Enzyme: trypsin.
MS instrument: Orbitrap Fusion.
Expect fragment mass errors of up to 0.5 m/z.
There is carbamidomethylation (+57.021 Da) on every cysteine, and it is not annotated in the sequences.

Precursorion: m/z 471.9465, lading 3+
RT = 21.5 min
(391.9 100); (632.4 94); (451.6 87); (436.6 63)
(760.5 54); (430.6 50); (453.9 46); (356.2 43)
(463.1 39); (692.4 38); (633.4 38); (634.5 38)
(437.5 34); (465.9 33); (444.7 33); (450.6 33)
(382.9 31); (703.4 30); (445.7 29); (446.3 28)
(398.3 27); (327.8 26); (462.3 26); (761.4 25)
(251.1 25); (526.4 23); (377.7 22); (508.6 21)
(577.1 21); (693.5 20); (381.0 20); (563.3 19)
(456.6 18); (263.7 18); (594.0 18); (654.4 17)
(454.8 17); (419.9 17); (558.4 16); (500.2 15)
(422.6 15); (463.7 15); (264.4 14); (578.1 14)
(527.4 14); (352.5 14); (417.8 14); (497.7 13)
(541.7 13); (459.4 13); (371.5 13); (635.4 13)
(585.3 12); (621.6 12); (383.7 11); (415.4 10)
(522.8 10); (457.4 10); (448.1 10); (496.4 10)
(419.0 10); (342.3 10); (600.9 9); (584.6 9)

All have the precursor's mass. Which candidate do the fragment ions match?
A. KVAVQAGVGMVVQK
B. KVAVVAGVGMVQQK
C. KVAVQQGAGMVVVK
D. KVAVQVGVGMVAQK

C; KVAVQQGAGMVVVK.

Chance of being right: 99%
Matched peaks:
263.7: b5^2+
327.8: b6^2+
352.5: y7^2+
356.2: b7^2+
381.0: y8^2+
391.9: b8^2+
398.3: b4
444.7: y9^2+
465.9: precursor-18^3+
526.4: b5
558.4: y11^2+ or y5-17
594.0: y12^2+
632.4: y6
633.4: y6 iso1
654.4: b6
703.4: y7
760.5: y8
761.4: y8 iso1